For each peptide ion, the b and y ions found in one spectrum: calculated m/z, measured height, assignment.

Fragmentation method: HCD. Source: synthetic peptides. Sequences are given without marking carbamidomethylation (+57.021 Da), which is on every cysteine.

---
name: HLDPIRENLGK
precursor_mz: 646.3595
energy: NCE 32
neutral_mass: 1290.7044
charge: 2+
mz: [926.542,251.150,1041.569,366.177,1154.653,147.113,204.134,463.775,573.307,577.830,1088.585,317.218,544.796]
h: [1.000,0.610,0.580,0.310,0.210,0.190,0.090,0.080,0.080,0.080,0.050,0.040,0.040]
ann: ["y8","b2","y9","b3","y10","y1","y2","y8²⁺","b10²⁺","y10²⁺","b9","y3","b9²⁺"]

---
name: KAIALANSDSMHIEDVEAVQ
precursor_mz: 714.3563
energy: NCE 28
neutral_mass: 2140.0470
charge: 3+
mz: [147.076,948.462,912.943,798.888,848.422,997.996,246.145,741.375,620.311,676.853,497.345,568.382,313.223,971.465,384.261,884.484]
h: [1.000,0.770,0.540,0.280,0.250,0.210,0.170,0.070,0.060,0.060,0.040,0.040,0.030,0.030,0.020,0.020]
ann: ["y1","b18²⁺","b17²⁺","b15²⁺","b16²⁺","b19²⁺","y2","b14²⁺","b12²⁺","b13²⁺","b5","b6","b3","y18²⁺","b4","b9"]

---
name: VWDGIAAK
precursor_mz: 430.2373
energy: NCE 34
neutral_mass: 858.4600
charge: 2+
mz: [574.320,289.187,760.399,459.293,218.150,147.113,402.271]
h: [1.000,0.600,0.510,0.470,0.350,0.280,0.070]
ann: ["y6","y3","y7","y5","y2","y1","y4"]

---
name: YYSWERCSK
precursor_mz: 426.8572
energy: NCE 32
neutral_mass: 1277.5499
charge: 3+
mz: [476.719,558.251,679.319,433.203,865.398,147.113,952.431,550.277,234.145,340.163,394.175,327.134,275.642]
h: [1.000,0.480,0.400,0.360,0.240,0.210,0.210,0.180,0.060,0.060,0.040,0.030,0.020]
ann: ["y7²⁺","y8²⁺","y5","y6²⁺","y6","y1","y7","y4","y2","y5²⁺","y3","b2","y4²⁺"]

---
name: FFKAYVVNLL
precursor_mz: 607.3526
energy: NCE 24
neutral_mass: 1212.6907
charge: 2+
mz: [969.519,485.263,245.186,855.476,756.408,541.805,359.229,132.102,657.340,295.144,1082.603,919.561,428.242,458.297,494.276,423.239,557.366,378.708]
h: [1.000,0.820,0.560,0.450,0.380,0.340,0.190,0.180,0.160,0.120,0.120,0.110,0.100,0.090,0.070,0.060,0.040,0.030]
ann: ["b8","b8²⁺","y2","b7","b6","b9²⁺","y3","y1","b5","b2","b9","y8","b7²⁺","y4","b4","b3","y5","b6²⁺"]

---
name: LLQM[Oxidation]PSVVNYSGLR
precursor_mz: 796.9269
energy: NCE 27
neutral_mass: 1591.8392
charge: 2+
mz: [1091.584,355.234,502.269,1238.620,683.843,808.431,546.296,619.814,709.363,227.175,994.532,907.500,432.257,595.320,740.385,1366.678,175.119,345.224,785.423]
h: [1.000,0.270,0.210,0.180,0.160,0.160,0.110,0.100,0.100,0.060,0.060,0.050,0.040,0.030,0.030,0.030,0.020,0.020,0.010]
ann: ["y10","b3","b4","y11","y12²⁺","y7","y10²⁺","y11²⁺","y6","b2","y9","y8","y4","y5","y13²⁺","y12","y1","y3","b7"]

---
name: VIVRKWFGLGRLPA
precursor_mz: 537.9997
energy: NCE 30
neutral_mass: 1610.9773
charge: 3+
mz: [700.420,683.420,756.962,513.314,830.488,213.160,187.108,596.424,626.398,465.290,391.755,650.885,713.446,782.504,656.904,415.748,550.342,493.800,342.214,468.329,508.787]
h: [1.000,0.600,0.360,0.230,0.210,0.140,0.130,0.130,0.130,0.120,0.100,0.070,0.060,0.060,0.050,0.040,0.040,0.030,0.020,0.020,0.020]
ann: ["y12²⁺","y7","y13²⁺","y5","y8","b2","y2","b5","y6","b7²⁺","b6²⁺","y11²⁺","b12²⁺","b6","b11²⁺","y8²⁺","b9²⁺","b8²⁺","y7²⁺","b4","y9²⁺"]

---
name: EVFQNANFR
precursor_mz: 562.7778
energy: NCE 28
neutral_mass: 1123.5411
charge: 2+
mz: [621.310,896.437,749.369,507.267,229.118,448.722,436.230,375.188,322.187,175.119,376.187,504.245,618.288,995.506]
h: [1.000,0.900,0.620,0.310,0.280,0.280,0.170,0.110,0.090,0.060,0.030,0.020,0.010,0.010]
ann: ["y5","y7","y6","y4","b2","y7²⁺","y3","y6²⁺","y2","y1","b3","b4","b5","y8"]

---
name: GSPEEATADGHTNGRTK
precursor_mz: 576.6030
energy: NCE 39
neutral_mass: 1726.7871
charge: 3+
mz: [676.374,461.283,870.454,679.326,575.326,614.805,1056.518,579.286,435.731,985.481,743.848,147.113,493.244,145.061,1228.603,1157.566,813.433]
h: [1.000,0.800,0.660,0.420,0.370,0.330,0.300,0.290,0.270,0.270,0.260,0.250,0.230,0.170,0.170,0.160,0.110]
ann: ["y6","y4","y8","y13²⁺","y5","y12²⁺","y10","y11²⁺","y8²⁺","y9","y14²⁺","y1","y9²⁺","b2","y12","y11","y7"]

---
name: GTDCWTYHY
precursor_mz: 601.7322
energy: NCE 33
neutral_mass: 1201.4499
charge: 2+
mz: [319.140,583.251,769.330,1044.388,482.203,159.076,929.361,182.081,274.103,465.184,434.134,511.195]
h: [1.000,0.500,0.490,0.330,0.310,0.270,0.260,0.090,0.070,0.060,0.040,0.030]
ann: ["y2","y4","y5","y7","y3","b2","y6","y1","b3","y6²⁺","b4","b8²⁺"]

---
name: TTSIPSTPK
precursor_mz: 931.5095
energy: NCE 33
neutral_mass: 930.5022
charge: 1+
mz: [529.298,244.166,345.213,290.135,203.103,403.219,642.382,729.414,147.113,432.245,688.351,500.271]
h: [1.000,0.370,0.130,0.090,0.050,0.050,0.050,0.050,0.030,0.030,0.020,0.010]
ann: ["y5","y2","y3","b3","b2","b4","y6","y7","y1","y4","b7","b5"]

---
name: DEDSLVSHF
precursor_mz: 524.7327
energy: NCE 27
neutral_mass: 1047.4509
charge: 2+
mz: [804.389,245.077,489.246,390.177,689.362,602.330,360.104,303.145,447.136,560.220,166.086,659.288]
h: [1.000,0.650,0.510,0.410,0.400,0.270,0.230,0.210,0.130,0.050,0.040,0.020]
ann: ["y7","b2","y4","y3","y6","y5","b3","y2","b4","b5","y1","b6"]